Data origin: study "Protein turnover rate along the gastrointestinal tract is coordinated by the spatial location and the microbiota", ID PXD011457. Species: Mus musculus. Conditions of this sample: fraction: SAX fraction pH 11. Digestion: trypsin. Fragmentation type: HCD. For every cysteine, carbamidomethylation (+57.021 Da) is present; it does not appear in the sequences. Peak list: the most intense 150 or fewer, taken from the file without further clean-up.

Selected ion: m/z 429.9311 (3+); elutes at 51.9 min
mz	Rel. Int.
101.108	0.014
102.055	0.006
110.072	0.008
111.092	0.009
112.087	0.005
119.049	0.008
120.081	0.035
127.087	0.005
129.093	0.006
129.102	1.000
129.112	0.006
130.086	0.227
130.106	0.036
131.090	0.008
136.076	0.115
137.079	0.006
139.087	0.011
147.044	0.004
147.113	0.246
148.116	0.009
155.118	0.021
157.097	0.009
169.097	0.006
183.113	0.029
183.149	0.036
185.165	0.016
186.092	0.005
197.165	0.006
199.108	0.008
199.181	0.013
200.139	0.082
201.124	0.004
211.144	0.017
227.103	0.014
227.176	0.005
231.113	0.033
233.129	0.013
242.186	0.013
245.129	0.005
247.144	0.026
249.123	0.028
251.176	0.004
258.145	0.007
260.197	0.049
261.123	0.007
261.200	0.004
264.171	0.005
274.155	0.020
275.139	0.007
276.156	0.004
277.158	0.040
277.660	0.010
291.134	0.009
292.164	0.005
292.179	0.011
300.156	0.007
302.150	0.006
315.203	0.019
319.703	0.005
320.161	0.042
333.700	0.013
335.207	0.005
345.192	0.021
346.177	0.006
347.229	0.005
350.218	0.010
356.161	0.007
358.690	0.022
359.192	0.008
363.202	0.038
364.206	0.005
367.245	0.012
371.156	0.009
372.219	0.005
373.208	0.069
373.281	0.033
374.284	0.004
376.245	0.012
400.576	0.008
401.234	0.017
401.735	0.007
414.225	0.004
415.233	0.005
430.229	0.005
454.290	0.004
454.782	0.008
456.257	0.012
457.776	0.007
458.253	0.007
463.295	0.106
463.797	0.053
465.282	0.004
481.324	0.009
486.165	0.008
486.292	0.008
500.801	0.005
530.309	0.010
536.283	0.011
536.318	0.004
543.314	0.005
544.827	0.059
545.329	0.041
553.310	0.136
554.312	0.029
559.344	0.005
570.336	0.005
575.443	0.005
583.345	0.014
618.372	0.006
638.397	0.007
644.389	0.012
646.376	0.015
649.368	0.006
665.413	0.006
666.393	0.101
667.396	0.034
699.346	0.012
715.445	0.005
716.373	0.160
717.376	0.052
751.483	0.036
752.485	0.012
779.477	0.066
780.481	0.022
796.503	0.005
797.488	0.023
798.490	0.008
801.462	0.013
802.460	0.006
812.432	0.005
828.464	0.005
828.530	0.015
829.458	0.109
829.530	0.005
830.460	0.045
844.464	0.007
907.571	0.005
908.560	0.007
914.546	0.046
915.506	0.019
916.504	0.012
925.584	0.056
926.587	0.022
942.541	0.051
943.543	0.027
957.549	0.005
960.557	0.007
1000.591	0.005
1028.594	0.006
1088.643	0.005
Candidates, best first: {"AKYPIRADLLK": "confident"}
Error: +0.3 ppm | Bond coverage: 8 of 10 | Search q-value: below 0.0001 | Protein's organism: Mus musculus
Peak identities:
immonium K: 101.108
immonium R-NH3: 112.087
y1-H2O: 129.102
immonium R: 129.112
y1-NH3: 130.086
y1-H2O iso1: 130.106
y1-NH3 iso1: 131.090
immonium Y: 136.076
immonium Y iso1: 137.079
y1: 147.113
y1 iso1: 148.116
b2-NH3: 183.113
b2: 200.139
y2-H2O: 242.186
y2: 260.197
y2 iso1: 261.200
internal ADL: 300.156
a3: 335.207
b3-H2O: 345.192
b3-NH3: 346.177
b3: 363.202
b3 iso1: 364.206
internal PIR: 367.245
y3: 373.281
y3 iso1: 374.284
y8-H2O 2+: 454.290
y8-NH3 2+: 454.782
internal IRAD: 456.257
b8 2+: 458.253
y8 2+: 463.295
y8 2+ iso1: 463.797
internal YPIR: 530.309
y9-NH3 2+: 536.318
y9 2+: 544.827
y9 2+ iso1: 545.329
internal PIRAD: 553.310
internal PIRAD iso1: 554.312
y5: 559.344
p 2+: 644.389
internal PIRADL: 666.393
internal PIRADL iso1: 667.396
y6: 715.445
y7: 828.530
y7 iso1: 829.530
y8-H2O: 907.571
y8-NH3: 908.560
b8: 915.506
b8 iso1: 916.504
y8: 925.584
y8 iso1: 926.587
a9: 1000.591
b9: 1028.594
y9: 1088.643